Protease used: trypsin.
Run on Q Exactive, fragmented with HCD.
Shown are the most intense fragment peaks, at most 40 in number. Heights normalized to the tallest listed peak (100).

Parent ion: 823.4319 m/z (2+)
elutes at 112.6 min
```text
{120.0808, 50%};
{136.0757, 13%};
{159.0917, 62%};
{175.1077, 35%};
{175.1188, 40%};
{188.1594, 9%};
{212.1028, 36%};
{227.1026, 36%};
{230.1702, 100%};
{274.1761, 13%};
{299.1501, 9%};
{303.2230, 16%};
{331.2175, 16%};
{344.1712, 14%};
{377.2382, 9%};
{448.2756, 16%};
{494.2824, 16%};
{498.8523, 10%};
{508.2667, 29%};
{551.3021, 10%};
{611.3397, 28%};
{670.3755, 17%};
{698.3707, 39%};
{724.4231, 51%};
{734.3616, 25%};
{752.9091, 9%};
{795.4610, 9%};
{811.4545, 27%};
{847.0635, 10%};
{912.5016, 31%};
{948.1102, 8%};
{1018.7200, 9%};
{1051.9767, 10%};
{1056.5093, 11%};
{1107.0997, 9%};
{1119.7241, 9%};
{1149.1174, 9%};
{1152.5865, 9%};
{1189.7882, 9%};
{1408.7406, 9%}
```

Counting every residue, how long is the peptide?
Length: 11 residues.

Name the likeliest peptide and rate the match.
[TMT6plex]-TYGFLTPEFWR
Confidence: very high

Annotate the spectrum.
175.1188 y1 +R, 508.2667 y3 +FW, 734.3616 y5 +PE, 1152.5865 y9, 331.2175 b1 +[TMT6plex]-T, 494.2824 b2 +Y, 551.3021 b3 +G, 698.3707 b4 +F, 811.4545 b5 +L, 912.5016 b6 +T, 344.1712 y2-NH3, 303.2230 a1, 670.3755 a4, 227.1026 internal-PE, 120.0808 immonium F, 136.0757 immonium Y, 159.0917 immonium W, 230.1702 cleaved tag

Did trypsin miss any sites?
None were missed.

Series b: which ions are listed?
b1, b2, b3, b4, b5 and b6.

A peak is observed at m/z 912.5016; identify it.
The ion observed at m/z 912.5016 is b6. It represents the first 6 residues (TYGFLT), charge 1+.

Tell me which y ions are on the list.
y1, y3, y5 and y9.